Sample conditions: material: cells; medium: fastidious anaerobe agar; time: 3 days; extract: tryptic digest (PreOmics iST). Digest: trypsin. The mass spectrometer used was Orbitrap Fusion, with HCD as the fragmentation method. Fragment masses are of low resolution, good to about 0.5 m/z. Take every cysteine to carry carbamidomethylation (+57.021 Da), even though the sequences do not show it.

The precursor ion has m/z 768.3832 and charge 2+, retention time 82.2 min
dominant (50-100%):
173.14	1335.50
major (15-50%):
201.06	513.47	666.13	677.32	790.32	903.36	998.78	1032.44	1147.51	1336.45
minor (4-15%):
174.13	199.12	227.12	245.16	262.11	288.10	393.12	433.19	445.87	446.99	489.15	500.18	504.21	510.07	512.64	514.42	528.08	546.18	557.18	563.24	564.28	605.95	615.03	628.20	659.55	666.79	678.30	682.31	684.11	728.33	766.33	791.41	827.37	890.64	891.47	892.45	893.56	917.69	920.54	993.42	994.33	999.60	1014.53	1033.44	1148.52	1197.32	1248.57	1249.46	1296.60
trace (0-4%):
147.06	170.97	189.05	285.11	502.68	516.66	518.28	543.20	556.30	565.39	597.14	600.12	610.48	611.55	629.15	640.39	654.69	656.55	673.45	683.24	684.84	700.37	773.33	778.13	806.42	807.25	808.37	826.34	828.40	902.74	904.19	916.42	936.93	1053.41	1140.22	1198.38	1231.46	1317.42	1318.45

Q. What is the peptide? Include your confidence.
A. TVSTDEIINGLMDK (99%)

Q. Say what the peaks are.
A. {"147.06": "y1", "173.14": "a2", "201.06": "b2", "262.11": "y2", "288.10": "b3", "393.12": "y3", "489.15": "y4-NH3", "504.21": "b5", "546.18": "y5-NH3", "563.24": "y5", "564.28": "y5 isotope", "677.32": "y6", "678.30": "y6 isotope", "728.33": "b7-H2O", "773.33": "y7-NH3", "790.32": "y7", "791.41": "y7 isotope", "903.36": "y8", "904.19": "y8 isotope", "1014.53": "y9-H2O", "1032.44": "y9", "1033.44": "y9 isotope", "1147.51": "y10", "1148.52": "y10 isotope", "1248.57": "y11", "1249.46": "y11 isotope", "1335.50": "y12", "1336.45": "y12 isotope"}

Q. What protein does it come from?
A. HDIG domain protein (HMPREF0389_01446, D6GTK8), residues 99 to 112.

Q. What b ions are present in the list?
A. b2, b3 and b5.

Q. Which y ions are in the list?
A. y1, y2, y3, y5, y6, y7, y8, y9, y10, y11 and y12.

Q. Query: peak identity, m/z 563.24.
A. Peak at m/z 563.24, assigned y5: the last 5 residues (GLMDK), charge 1+.